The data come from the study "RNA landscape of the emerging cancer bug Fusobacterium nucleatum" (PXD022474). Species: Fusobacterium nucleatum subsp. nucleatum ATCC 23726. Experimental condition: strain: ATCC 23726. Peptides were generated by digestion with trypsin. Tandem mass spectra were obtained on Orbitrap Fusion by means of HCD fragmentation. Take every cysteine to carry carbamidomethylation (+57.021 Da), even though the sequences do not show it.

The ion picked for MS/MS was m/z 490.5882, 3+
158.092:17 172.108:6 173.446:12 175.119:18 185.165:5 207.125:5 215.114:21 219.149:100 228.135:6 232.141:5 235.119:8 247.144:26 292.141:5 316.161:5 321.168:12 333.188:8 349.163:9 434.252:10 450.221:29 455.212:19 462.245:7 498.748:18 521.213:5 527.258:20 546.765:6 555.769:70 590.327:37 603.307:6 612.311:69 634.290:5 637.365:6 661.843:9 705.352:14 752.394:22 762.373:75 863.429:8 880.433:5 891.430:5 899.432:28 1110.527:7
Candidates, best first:
* FVIGGPHGDTGVTGR: 0.99
Modifications: none | Theoretical neutral mass: 1468.7423 Da | Error: +0.3 ppm | Bond coverage: 12 of 14 | Protein: S-adenosylmethionine synthase (metK, Q8RGE5) | Location: 227-241 | Taxon: Fusobacterium nucleatum | Neutral mass: 1468.743 Da
Interpreted peaks:
175.119 y(1)+
232.141 y(2)+
333.188 y(3)+
590.327 y(6)+
705.352 y(7)+
762.373 y(8)+
899.432 y(9)+
450.221 y(9)++
498.748 y(10)++
527.258 y(11)++
1110.527 y(12)+
555.769 y(12)++
612.311 y(13)++
661.843 y(14)++
247.144 b(2)+
880.433 b(9)+
158.092 y(1)-NH3+
215.114 y(2)-NH3+
316.161 y(3)-NH3+
546.765 y(12)-H2O++
603.307 y(13)-H2O++
219.149 a(2)+
207.125 int(PH-CO)
228.135 int(IGG)
235.119 int(PH)
292.141 int(GPH)
349.163 int(GGPH)